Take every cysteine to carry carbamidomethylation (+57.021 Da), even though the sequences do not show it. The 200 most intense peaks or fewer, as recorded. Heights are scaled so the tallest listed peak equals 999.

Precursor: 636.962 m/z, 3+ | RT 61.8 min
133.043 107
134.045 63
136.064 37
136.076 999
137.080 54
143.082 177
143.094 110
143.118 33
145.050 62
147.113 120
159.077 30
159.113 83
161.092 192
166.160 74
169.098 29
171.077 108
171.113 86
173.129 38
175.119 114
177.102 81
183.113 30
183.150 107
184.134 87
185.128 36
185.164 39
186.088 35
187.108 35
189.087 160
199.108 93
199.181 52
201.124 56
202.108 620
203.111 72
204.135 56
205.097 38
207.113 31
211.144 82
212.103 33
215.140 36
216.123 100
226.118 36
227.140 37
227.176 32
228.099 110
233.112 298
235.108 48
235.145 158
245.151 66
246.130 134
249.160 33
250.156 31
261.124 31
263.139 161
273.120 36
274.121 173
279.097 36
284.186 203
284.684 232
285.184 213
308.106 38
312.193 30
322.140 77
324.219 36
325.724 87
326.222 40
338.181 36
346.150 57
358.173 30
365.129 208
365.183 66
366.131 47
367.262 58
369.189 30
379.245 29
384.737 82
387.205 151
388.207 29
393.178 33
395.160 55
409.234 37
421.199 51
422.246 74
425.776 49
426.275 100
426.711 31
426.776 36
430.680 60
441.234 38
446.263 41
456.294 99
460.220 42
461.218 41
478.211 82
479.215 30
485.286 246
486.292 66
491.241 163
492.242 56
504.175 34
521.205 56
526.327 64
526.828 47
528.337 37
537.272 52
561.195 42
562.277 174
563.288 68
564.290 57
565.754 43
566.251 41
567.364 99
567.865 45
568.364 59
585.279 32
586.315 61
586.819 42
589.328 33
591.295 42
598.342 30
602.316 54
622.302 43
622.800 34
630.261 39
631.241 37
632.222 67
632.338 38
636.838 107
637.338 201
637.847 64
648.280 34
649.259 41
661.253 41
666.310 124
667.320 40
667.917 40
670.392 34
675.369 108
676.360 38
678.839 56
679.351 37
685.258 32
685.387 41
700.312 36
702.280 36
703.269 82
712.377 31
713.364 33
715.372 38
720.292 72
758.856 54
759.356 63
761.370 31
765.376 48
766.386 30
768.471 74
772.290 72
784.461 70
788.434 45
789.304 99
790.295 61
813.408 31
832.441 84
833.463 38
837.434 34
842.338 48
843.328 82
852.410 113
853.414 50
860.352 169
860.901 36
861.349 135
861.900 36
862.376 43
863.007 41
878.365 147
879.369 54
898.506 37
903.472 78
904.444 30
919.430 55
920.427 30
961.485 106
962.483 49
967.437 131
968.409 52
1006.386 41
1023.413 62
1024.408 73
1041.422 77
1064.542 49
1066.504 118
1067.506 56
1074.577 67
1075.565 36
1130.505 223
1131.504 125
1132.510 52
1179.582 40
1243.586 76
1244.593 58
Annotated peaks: 147.113: y1 +K, 422.246: y3 +M(+15.99)K, 537.272: y4 +D, 666.310: y5 +E, 765.376: y6 +V, 852.410: y7 +S, 426.711: y7++, 967.437: y8 +D, 1130.505: y9 +Y, 565.754: y9++, 622.302: y10++ +I, 678.839: y11++ +L, 758.856: y12++ +C, 860.901: y14++ +GF, 189.087: b2 +ST, 393.178: b4 +GF, 1243.586: b11, 602.316: y5-CH4SO, 1066.504: y9-CH4SO, 171.077: b2-H2O, 228.099: b3-H2O, 648.280: b6-H2O, 761.370: b7-H2O, 161.092: a2, 365.183: a4, 365.129: internal GFC, 366.131: internal YDS, 387.205: internal CLI, 478.211: internal GFCL, 479.215: internal IYDS, 133.043: immonium C(cam), 136.076: immonium Y, 137.080: immonium Y iso1, 388.207: internal CLI iso1, 566.251: y9++ iso1, 622.800: y10++ iso1, 667.320: y5 iso1, 759.356: y12++ iso1, 766.386: y6 iso1, 853.414: y7 iso1, 1067.506: y9-CH4SO iso1, 1131.504: y9 iso1, 1132.510: y9 iso2, 1244.593: b11 iso1
First choice: STGFCLIYDSVEDM(+15.99)KK, probability 0.99
Modified residues: oxidation on M14
Bonds covered: 12 of 15
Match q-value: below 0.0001
Taxon: Ectocarpus siliculosus
Precursor neutral mass: 1907.864 Da

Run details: The sample derives from Ectocarpus siliculosus. Recorded for this sample: strain: Ec32; material: histones from isolated nuclei; extract: acid-extracted histones, SDS-PAGE gel band, protease digest. Proteolysis: trypsin. Note that the data were acquired on Q Exactive HF-X with HCD fragmentation.